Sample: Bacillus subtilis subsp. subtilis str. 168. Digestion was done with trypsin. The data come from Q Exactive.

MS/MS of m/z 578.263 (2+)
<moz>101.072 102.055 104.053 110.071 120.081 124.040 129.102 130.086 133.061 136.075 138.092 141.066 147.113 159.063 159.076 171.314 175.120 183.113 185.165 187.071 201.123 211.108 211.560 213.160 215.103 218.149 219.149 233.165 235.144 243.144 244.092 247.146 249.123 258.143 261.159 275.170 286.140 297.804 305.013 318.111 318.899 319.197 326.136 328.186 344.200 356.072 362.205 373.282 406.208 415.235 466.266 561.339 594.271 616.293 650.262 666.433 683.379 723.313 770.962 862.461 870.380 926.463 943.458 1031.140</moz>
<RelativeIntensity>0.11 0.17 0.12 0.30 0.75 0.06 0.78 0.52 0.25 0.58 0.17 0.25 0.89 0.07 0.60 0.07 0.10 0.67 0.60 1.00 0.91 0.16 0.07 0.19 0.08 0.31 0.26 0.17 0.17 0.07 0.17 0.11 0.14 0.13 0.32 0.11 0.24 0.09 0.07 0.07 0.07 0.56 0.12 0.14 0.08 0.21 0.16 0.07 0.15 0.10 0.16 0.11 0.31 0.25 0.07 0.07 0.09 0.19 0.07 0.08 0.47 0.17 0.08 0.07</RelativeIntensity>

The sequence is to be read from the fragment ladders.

For precursor m/z 578.263 and charge 2+: neutral mass 1154.511 Da.

y ladder, read from the C-terminal end, beginning with water plus a proton (19.018):
y1 147.113: +128.095 = K
y2 275.170: +128.057 = Q
y3 406.208: +131.038 = M
y5 594.271: +188.063 = perhaps G + M, or S + T (order unknown)
y6 723.313: +129.042 = E
y7 870.380: +147.067 = F
MH+ exceeds the last y ion by 285.14, corresponding to perhaps E + R, or V + W (order unknown)

b series, N-terminal residue first, counted from a proton (1.007):
b? 187.071: +186.064 = perhaps W, or A + D, or E + G (order unknown)
b? 286.140: +99.069 = V

Sequence with mass gaps: (186.064 Da)VFE(188.063 Da)MQK.

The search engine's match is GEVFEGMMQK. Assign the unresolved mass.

- GE: calculated 186.064, observed 186.064
- GM: calculated 188.062, observed 188.063
Calculated mass 1154.510 Da; observed 1154.511 Da.

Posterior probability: 99%
Fragment ions: b2 at 187.071, y1 at 147.113, y1-H2O at 129.102, immonium F at 120.081, a2 at 159.076, y1-NH3 at 130.086, y7 at 870.380, y5 at 594.271, b3 at 286.140, y6 at 723.313, immonium E at 102.055, y3 at 406.208, a3 at 258.143, immonium M at 104.053, y2 at 275.170, immonium Q at 101.072, int EGM at 318.111